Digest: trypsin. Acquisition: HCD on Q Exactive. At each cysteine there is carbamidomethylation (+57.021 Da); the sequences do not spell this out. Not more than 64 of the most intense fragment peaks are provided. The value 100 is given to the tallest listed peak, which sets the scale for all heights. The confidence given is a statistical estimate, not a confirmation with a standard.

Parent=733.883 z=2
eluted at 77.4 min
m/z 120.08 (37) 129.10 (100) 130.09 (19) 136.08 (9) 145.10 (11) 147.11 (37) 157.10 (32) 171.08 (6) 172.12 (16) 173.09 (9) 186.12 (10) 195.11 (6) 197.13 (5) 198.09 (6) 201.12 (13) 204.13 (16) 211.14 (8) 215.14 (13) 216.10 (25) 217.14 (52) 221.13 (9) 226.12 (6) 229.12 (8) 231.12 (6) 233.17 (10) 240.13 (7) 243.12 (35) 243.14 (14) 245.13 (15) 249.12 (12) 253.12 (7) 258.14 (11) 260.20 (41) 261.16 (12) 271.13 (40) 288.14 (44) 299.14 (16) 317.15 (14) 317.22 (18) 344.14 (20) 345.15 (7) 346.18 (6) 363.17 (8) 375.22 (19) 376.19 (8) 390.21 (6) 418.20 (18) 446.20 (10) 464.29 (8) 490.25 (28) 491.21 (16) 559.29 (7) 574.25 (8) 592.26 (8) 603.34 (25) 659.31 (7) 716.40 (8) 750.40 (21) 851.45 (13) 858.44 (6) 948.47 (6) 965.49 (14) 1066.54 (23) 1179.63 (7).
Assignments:
120.08 → imm(F)
129.10 → a2
130.09 → y1-NH3
147.11 → y1
157.10 → b2
197.13 → internal LT-H2O
198.09 → internal TN-H2O
201.12 → internal LD-CO
215.14 → internal LT
216.10 → internal TN
217.14 → internal ML-CO
221.13 → internal TF-CO
229.12 → internal LD
231.12 → internal VM
233.17 → internal FL-CO
245.13 → internal ML
249.12 → internal TF
260.20 → y2
261.16 → internal FL
288.14 → b3
299.14 → internal TNT-H2O
317.15 → internal TNT
344.14 → internal LDD
345.15 → internal NTF-H2O
346.18 → internal MLT
363.17 → internal NTF
375.22 → y3
376.19 → internal FLD
490.25 → y4
603.34 → y5
750.40 → y6
851.45 → y7
948.47 → y8-NH3
965.49 → y8
1066.54 → y9
1179.63 → y10
Plausible peptides:
#1 GVMLTNTFLDDIK - confident
Formula: C65H107N15O21S
Calculated mass: 1465.7487 Da
Explained intensity: 69%
Bonds covered: 11 of 12
Measured neutral mass: 1465.751 Da